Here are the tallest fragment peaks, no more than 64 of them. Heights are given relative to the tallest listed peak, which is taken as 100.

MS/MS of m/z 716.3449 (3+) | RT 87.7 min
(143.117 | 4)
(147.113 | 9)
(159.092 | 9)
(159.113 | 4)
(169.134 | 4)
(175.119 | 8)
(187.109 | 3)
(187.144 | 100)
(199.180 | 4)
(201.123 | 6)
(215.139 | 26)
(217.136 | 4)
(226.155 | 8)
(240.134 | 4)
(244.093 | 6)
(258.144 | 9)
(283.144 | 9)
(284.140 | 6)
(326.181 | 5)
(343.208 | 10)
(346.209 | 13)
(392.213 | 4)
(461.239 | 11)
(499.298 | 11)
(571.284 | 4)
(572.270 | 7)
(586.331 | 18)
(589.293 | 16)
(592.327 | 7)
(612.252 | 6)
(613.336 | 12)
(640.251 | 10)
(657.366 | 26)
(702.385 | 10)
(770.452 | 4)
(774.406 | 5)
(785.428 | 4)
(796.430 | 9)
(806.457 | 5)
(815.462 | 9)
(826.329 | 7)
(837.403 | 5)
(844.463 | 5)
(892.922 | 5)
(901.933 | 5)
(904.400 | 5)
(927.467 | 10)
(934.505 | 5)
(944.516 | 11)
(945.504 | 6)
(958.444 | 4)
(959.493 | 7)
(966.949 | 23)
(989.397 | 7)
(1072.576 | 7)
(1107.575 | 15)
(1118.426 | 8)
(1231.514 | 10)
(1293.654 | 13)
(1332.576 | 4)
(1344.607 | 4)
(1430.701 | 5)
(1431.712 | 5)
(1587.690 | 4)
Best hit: TLMENQHWYELIQDAQK
Match confidence: 99%
Next best: none
Formula: C95H143N25O30S
Intensity explained: 53%
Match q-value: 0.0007
Order not shown by the fragments: T1-L2, M3-Q6, A15-Q16
Fragment assignments: 187.144 -> a(2), 215.139 -> b(2), 966.949 -> y(15)++, 589.293 -> y(5), 1107.575 -> y(9), 346.209 -> y(3), 1293.654 -> y(10), 944.516 -> y(8), 461.239 -> y(4), 702.385 -> y(6), 927.467 -> y(8)-NH3, 815.462 -> y(7), 159.092 -> W immonium, 258.144 -> y(2)-NH3, 147.113 -> y(1), 572.270 -> y(5)-NH3, 244.093 -> int EN, 1431.712 -> y(11) M+1, 1430.701 -> y(11), 892.922 -> y(14)-NH3++, 571.284 -> y(5)-H2O, 1332.576 -> b(10), 958.444 -> y(15)-NH3++

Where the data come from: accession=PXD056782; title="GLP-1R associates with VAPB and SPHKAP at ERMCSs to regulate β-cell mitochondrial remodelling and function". This sample is of Rattus norvegicus origin. Proteins were subjected to digestion with trypsin. Recorded with HCD fragmentation (instrument: Q Exactive).